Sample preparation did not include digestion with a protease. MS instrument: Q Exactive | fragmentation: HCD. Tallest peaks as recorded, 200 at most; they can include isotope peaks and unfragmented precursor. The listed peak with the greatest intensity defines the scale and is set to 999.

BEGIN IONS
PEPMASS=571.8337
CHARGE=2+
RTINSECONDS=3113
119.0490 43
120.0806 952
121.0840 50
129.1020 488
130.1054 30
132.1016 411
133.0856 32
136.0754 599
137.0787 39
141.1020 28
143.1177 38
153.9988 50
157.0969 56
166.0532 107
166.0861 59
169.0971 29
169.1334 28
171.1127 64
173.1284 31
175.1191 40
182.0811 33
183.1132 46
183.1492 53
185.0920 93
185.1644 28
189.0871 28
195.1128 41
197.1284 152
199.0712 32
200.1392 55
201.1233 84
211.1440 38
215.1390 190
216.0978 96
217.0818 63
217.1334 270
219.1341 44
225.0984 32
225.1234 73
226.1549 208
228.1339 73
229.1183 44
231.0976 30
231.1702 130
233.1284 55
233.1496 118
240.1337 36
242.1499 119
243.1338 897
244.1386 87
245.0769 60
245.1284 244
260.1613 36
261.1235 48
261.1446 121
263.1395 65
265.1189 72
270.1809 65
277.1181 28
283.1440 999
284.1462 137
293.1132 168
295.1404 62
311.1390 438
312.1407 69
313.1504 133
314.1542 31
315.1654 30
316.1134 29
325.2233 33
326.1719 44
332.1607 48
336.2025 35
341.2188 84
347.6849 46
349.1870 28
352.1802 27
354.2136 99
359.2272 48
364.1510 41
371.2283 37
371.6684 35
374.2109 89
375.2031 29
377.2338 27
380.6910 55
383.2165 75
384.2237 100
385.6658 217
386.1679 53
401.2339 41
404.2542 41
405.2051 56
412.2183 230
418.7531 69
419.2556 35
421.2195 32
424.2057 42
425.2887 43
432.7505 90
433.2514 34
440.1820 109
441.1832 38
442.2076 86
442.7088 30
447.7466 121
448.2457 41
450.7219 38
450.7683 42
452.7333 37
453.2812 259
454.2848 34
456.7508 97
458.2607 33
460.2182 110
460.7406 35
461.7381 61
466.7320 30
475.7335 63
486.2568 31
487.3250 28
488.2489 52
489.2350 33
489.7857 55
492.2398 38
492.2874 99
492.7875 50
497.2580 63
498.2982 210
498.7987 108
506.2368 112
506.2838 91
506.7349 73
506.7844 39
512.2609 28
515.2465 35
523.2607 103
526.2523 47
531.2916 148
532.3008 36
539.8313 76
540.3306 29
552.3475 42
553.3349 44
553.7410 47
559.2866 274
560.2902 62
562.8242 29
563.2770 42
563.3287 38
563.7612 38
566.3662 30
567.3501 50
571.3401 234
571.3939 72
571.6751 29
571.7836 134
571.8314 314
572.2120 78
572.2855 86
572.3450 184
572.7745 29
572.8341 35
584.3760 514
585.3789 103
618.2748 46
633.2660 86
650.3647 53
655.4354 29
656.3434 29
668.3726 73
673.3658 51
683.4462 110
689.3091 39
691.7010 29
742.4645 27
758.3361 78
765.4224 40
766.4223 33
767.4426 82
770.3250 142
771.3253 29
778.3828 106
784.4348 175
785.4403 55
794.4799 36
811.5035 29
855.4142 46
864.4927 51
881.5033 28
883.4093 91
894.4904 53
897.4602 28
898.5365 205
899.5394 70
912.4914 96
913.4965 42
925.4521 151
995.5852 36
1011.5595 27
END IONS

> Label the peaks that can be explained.
ion	m/z
y1	132.1016
y2	231.1702
y3	359.2272
y4	487.3250
y5	584.3760
y6	683.4462
y7	811.5035
y8	898.5365
y9	995.5852
y9^2	498.2982
b2	245.1284
b3	332.1607
b4	460.2182
b5	559.2866
b6	656.3434
b7	784.4348
b8	912.4914
b8^2	456.7508
b9	1011.5595
b9^2	506.2838
y3-H2O	341.2188
y5-NH3	567.3501
y7-NH3	794.4799
y8-NH3	881.5033
y9-NH3^2	489.7857
b4-H2O	442.2076
b8-H2O	894.4904
b8-H2O^2	447.7466
a2	217.1334
a5	531.2916
prec-H2O^2	562.8242
prec^2	571.8314
internal PSQ-H2O	295.1404
internal PSQ	313.1504
internal SQV	315.1654
internal VPK	325.2233
internal PKQ	354.2136
internal PSQV	412.2183
internal QVPK	453.2812
immonium F	120.0806
immonium F iso1	121.0840
internal PSQ iso1	314.1542
b8-H2O^2 iso1	448.2457
internal QVPK iso1	454.2848
y9^2 iso1	498.7987
b9^2 iso1	506.7844
b5 iso1	560.2902
prec-H2O^2 iso1	563.3287
y5 iso1	585.3789
b7 iso1	785.4403
y8 iso1	899.5394
b8 iso1	913.4965

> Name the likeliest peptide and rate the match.
FPSQVPKQVL
Posterior probability: 0.99
Could also be: none

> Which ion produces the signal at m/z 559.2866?
What appears at m/z 559.2866 is b5, namely the first 5 residues (FPSQV), charge 1+.

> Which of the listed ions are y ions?
y1, y2, y3, y4, y5, y6, y7, y8 and y9.